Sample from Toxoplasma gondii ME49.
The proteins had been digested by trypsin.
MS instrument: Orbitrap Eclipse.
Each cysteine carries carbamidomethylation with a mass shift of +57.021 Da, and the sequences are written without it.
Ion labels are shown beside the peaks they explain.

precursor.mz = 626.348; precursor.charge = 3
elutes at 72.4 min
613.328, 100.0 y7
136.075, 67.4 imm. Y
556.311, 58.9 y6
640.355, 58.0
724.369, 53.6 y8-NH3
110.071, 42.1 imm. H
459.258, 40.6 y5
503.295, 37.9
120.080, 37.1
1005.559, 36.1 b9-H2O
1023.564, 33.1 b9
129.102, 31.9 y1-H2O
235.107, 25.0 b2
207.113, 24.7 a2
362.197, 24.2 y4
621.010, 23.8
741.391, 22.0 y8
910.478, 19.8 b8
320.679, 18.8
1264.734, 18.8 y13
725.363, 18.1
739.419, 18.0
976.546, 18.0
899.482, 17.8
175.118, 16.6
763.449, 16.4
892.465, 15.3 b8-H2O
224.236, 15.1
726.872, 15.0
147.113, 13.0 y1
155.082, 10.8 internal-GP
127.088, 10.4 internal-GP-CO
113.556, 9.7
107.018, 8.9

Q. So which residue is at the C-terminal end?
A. Lysine, K.

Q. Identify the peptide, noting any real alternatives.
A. YALQHPLSLIQGPPGTGK - firm, 99%

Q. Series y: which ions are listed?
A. y1, y4, y5, y6, y7, y8 and y13.

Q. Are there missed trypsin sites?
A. No missed sites.

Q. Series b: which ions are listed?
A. b2, b8 and b9.